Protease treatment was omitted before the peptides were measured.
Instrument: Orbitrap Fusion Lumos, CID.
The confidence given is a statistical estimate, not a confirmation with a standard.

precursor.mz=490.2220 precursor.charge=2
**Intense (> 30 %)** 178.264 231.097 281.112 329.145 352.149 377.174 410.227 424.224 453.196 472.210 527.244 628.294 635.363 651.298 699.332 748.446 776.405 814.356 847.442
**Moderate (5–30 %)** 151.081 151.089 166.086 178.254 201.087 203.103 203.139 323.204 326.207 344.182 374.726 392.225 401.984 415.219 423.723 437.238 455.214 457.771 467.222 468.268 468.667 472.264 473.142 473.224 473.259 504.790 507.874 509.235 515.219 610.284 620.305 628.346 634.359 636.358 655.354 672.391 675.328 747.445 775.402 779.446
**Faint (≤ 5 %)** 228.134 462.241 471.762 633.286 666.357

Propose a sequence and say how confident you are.
AEQPTTADF
Chance of being right: 99%

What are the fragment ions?
y1	166.086
b2	201.087
y2	281.112
b3	329.145
y3	352.149
y4	453.196
b5-H2O	509.235
b5	527.244
b6-H2O	610.284
b6	628.294
y6-H2O	633.286
y6	651.298
b7	699.332
b8	814.356

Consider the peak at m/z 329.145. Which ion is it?
m/z 329.145 is due to b3, that is, the first 3 residues (AEQ), charge 1+.